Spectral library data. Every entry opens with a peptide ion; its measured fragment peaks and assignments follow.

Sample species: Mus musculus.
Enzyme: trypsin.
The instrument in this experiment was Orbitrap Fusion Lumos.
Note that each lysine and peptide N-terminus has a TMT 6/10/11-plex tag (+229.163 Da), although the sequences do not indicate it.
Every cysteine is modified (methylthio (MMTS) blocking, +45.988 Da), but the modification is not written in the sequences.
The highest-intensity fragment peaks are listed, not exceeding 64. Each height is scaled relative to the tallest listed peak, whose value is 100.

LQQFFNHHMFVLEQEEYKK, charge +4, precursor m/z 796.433
101.060 : 13 / 109.065 : 11 / 110.071 : 47 Imm-H / 111.080 : 9
113.060 : 12 / 115.075 : 18 / 120.081 : 39 Imm-F / 123.080 : 28
137.096 : 9 / 139.075 : 10 / 169.086 : 14 / 173.149 : 9
175.119 : 10 / 176.160 : 8 / 230.170 : 100 intact tag / 248.181 : 22
269.106 : 8 internal HM / 315.260 : 9 a1 / 343.254 : 10 b1 / 376.276 : 67 y1
463.308 : 13 / 471.314 : 9 b2 / 473.329 : 14 / 489.360 : 14
572.809 : 11 b7²⁺ / 599.371 : 12 b3 / 617.365 : 12 / 618.827 : 8
622.413 : 7 / 627.341 : 16 / 641.338 : 23 b8²⁺ / 641.876 : 8 y6²⁺
643.355 : 8 / 675.354 : 8 / 675.859 : 10 / 680.708 : 14
686.870 : 10 / 690.899 : 13 / 692.862 : 8 / 706.858 : 13 b9²⁺
710.872 : 11 y18⁴⁺ / 733.535 : 8 y2 / 746.437 : 11 b4 / 762.938 : 28 y8²⁺
763.473 : 11 / 767.418 : 8 / 780.394 : 11 b10²⁺ / 791.934 : 11 precursor-H2O⁴⁺
792.177 : 9 precursor-NH3⁴⁺ / 792.427 : 21 precursor-NH3⁴⁺+i / 812.471 : 20 y9²⁺ / 886.007 : 47 y10²⁺
893.509 : 12 b5 / 951.525 : 50 y11²⁺ / 1003.525 : 8 / 1007.550 : 38 b6
1008.868 : 8 / 1009.204 : 19 / 1020.055 : 10 y12²⁺ / 1020.554 : 15 y12²⁺+i
1093.584 : 9 / 1116.615 : 12 a7 / 1120.838 : 8 / 1144.610 : 30 b7
Confidence in the match: very strong